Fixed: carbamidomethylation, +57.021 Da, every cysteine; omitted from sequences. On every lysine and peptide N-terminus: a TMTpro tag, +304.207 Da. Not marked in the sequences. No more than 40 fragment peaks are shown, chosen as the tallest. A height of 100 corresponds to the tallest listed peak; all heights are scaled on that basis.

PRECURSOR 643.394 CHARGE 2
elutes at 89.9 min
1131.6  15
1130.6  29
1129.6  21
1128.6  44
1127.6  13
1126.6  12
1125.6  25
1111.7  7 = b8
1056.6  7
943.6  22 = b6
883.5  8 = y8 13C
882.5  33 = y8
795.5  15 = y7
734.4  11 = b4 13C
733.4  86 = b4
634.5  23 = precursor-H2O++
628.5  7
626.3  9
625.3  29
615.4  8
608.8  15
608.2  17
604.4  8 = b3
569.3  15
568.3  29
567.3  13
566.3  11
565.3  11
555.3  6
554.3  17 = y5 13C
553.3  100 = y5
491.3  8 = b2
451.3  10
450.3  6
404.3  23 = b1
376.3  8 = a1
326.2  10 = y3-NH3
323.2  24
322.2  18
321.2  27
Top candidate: VSLEPLPAR
Certainty: confident
Other candidates: none found
Modifications: only the fixed ones
Chemical formula: C52[13C]7H101N13[15N]2O16
Calculated monoisotopic mass: 1284.7726 Da
Explained intensity: 47%
Bonds covered: 6 of 8
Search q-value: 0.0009
Protein match: Ubinuclein-2 (UBN2, Q6ZU65)
Protein positions: 867-875
Organism: Homo sapiens
Order taken from the database: P5-L6, P7-A8

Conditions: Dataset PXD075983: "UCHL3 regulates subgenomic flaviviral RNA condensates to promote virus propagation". Taxon: Homo sapiens. Conditions of this sample: strain: HEK293; material: streptavidin pulldown of cell lysate; extract: biotinylated proteins (BASU proximity labelling, streptavidin enrichment); mixed conditions: ZIKV sfRNA-BoxB or control RNA motif, Zika virus or mock infection. Proteins were subjected to digestion with trypsin. Acquisition: CID on Q Exactive HF. MS2 resolution: low (0.5 m/z tolerance).